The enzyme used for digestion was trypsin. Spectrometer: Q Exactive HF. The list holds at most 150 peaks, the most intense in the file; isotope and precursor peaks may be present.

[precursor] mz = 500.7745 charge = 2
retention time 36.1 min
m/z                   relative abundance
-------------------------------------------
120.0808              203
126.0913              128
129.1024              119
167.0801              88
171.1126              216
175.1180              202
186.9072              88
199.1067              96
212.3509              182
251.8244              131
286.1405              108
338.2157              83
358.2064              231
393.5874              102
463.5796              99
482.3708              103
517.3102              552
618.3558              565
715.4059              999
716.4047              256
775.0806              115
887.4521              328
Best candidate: IGDQVVDVR
Match probability: 0.90
Modifications: none | Chemical formula: C42H73N13O15 | Calculated monoisotopic mass: 999.5349 Da | Cleavages seen: 4 of 8 | Protein match: Conjugal transfer protein TraH (A8V30_32390, A0A223HH26) | Observed mass: 999.534 Da | Residues whose order the peaks leave open: Q4-V8
Marked peaks: 171.1126 (b2) | 175.1180 (y1) | 286.1405 (b3) | 358.2064 (y6 2+) | 715.4059 (y6) | 716.4047 (y6 isotope) | 887.4521 (y8)